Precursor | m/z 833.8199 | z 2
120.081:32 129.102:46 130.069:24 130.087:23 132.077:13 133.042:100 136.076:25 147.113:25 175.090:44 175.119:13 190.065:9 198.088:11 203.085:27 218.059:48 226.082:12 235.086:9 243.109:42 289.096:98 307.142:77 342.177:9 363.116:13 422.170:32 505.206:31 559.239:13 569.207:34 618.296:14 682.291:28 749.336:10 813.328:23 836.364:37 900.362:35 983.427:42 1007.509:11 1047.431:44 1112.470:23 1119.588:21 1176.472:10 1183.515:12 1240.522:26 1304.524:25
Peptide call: MAC(cam)GAEFSMLM(ox)DC(cam)K
How sure: secure, 99%
Molecular formula: C66H107N17O23S5
Theoretical neutral mass: 1665.6329 Da
Precursor error: -4.6 ppm
Share of listed intensity explained: 80%
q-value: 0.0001
Protein: Protein RCC2 (Rcc2, Q8BK67)
Neutral mass: 1665.625 Da
Annotation: 133.042 is immonium C(cam), 289.096 is internal AC(cam)G, 307.142 is y(2), 218.059 is internal C(cam)G, 129.102 is y(1)-H2O, 1047.431 is y(8), 175.090 is a(2), 983.427 is y(8)-CH4SO, 836.364 is y(7)-CH4SO, 900.362 is y(7), 569.207 is y(4), 120.081 is immonium F, 422.170 is y(3), 505.206 is y(4)-CH4SO, 682.291 is y(5), 203.085 is b(2), 1304.524 is y(11), 147.113 is y(1), 813.328 is y(6), 1112.470 is y(9)-CH4SO, 130.087 is y(1)-NH3, 618.296 is y(5)-CH4SO, 363.116 is b(3), 1183.515 is y(10)-CH4SO, 1176.472 is y(9), 749.336 is y(6)-CH4SO, 190.065 is internal C(cam)G-CO

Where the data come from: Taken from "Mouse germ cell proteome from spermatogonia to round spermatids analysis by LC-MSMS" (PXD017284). The sample comes from Mus musculus. The sample: material: male germ cells; fraction: fraction 3. Protease used: trypsin. Instrument: Q Exactive HF; fragmentation: HCD.